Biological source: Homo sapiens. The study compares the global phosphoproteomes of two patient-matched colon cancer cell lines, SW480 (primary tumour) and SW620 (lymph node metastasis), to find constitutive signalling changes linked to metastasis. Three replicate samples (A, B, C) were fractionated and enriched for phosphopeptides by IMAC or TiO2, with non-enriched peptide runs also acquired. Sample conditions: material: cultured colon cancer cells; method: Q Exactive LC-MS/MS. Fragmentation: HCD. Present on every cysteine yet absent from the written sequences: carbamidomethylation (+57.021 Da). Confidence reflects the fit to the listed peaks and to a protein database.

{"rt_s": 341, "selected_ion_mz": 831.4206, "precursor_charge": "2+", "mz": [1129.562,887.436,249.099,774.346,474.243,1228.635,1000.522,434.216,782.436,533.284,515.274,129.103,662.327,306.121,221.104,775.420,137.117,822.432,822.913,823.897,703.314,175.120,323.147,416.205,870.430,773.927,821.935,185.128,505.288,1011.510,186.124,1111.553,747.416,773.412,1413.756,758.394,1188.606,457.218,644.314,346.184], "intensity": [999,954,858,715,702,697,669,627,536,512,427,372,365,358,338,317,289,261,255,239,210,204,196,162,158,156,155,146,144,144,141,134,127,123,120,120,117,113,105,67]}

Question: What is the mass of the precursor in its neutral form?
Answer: With 1.00728 as the proton mass, (m/z − 1.00728) × 2 = 1660.827 Da.

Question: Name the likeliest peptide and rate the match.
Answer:
1. (pyro)-QHGKVEIIANDQGNR (high, 99%)

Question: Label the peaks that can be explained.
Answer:
175.120: y1
185.128: int IA
186.124: int GK
221.104: a2
249.099: b2
306.121: b3
346.184: y3
416.205: b4-H2O
434.216: b4
457.218: y4-NH3
474.243: y4
505.288: a5
515.274: b5-H2O
533.284: b5
644.314: b6-H2O
662.327: b6
703.314: y6
774.346: y7
822.913: prec-NH3 2+
887.436: y8
1000.522: y9
1111.553: y10-H2O
1129.562: y10
1188.606: b11
1228.635: y11
1413.756: y13